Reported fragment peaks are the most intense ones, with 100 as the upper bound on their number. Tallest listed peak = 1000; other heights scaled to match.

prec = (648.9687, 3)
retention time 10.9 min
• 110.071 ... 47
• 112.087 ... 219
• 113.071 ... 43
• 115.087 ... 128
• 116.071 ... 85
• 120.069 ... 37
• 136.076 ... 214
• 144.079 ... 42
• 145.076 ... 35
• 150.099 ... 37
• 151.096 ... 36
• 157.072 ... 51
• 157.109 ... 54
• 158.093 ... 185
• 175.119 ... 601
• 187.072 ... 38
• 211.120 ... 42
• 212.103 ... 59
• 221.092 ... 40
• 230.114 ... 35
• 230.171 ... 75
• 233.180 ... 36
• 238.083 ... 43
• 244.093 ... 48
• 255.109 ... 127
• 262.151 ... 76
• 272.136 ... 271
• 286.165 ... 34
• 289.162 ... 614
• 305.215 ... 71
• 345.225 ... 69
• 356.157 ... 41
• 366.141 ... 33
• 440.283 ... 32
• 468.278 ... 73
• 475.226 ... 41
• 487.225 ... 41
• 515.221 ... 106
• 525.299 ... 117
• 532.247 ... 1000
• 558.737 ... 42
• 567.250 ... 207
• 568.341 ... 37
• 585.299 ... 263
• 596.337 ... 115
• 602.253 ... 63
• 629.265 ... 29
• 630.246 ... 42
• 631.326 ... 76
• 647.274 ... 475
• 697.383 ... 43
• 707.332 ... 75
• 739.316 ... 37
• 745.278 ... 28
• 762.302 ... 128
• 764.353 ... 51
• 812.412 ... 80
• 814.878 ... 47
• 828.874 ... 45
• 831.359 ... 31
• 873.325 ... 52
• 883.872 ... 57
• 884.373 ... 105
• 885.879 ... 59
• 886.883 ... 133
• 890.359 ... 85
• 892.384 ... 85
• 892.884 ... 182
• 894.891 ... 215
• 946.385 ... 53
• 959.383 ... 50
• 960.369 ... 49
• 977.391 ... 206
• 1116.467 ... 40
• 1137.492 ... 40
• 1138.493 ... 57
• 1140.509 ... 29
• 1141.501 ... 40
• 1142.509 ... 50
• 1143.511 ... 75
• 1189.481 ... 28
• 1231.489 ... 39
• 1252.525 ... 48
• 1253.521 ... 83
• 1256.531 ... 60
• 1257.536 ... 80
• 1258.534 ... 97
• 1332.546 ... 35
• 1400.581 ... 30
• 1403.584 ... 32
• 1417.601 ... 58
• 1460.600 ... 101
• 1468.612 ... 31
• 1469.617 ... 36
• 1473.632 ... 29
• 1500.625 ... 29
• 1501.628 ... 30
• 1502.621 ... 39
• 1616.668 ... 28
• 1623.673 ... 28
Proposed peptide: (tmtpro)-YGATDRSQDDGGENR, 99%
Elemental formula: C71[13C]7H122N24[15N]2O32; Theoretical neutral mass: 1943.8894 Da; Precursor error: -2.6 ppm; Bonds covered: 14 of 14; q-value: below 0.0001; Protein: RNA-binding protein 10 (RBM10, P98175); Position in protein: 16-30; Observed mass: 1943.884 Da; Residues the ladder does not order: none
Peak identities: 112.087 immonium R-17; 136.076 immonium Y; 157.109 y1-18; 158.093 y1-17; 175.119 y1; 187.072 int(GE); 212.103 int(GAT-18); 230.114 int(GAT); 244.093 int(QD); 272.136 y2-17; 289.162 y2; 305.215 intact tag; 440.283 a1; 468.278 b1; 475.226 y4; 487.225 int(DRSQ); 515.221 y5-17; 525.299 b2; 532.247 y5; 558.737 y10-17^2+; 567.250 y10^2+; 568.341 a3; 596.337 b3; 629.265 y6-18; 630.246 y6-17; 647.274 y6; 697.383 b4; 707.332 b10^2+; 739.316 y14^2+; 745.278 y7-17; 762.302 y7; 764.353 b12^2+; 812.412 b5; 828.874 b13^2+; 873.325 y8-17; 890.359 y8; 959.383 y9-18; 960.369 y9-17; 977.391 y9; 1116.467 y10-17; 1231.489 y11-17; 1332.546 y12-17; 1403.584 y13-17; 1460.600 y14-17

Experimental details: Sample: Homo sapiens. Experimental condition: strain: LNCaP; material: nuclear lysate. The protein sample was treated with trypsin for digestion. The mass spectrometer used was Orbitrap Exploris 480, with HCD as the fragmentation method.